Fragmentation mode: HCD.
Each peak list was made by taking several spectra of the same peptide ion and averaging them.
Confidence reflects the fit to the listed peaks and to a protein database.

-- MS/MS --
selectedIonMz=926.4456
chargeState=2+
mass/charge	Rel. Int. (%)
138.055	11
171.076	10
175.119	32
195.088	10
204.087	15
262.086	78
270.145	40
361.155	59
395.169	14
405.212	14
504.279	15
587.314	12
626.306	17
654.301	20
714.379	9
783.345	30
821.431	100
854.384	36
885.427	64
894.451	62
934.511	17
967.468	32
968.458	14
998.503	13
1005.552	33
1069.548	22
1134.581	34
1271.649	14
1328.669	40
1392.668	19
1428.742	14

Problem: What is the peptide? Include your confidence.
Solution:
#1 TC(cam)VVGHEALPHM(ox)VTER - 99%

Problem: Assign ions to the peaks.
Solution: 175.119 = y1 +R | 405.212 = y3 +TE | 504.279 = y4 +V | 885.427 = y7 +PHM(ox) | 998.503 = y8 +L | 1069.548 = y9 +A | 1392.668 = y12 +GHE | 262.086 = b2 +TC(cam) | 361.155 = b3 +V | 654.301 = b6 +VGH | 783.345 = b7 +E | 854.384 = b8 +A | 967.468 = b9 +L | 587.314 = y5-64 | 821.431 = y7-64 | 934.511 = y8-64 | 1005.552 = y9-64 | 1134.581 = y10-64 | 1271.649 = y11-64 | 1328.669 = y12-64 | 626.306 = a6 | 894.451 = prec-64^2 | 195.088 = int GH | 395.169 = int GHEA | 968.458 = b9+i

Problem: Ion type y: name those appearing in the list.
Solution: y1, y3, y4, y7, y8, y9 and y12.

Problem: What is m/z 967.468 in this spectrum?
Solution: The peak at m/z 967.468 is assigned to b9, which represents the first 9 residues (TCVVGHEAL), charge 1+.

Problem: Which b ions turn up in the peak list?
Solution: b2, b3, b6, b7, b8 and b9.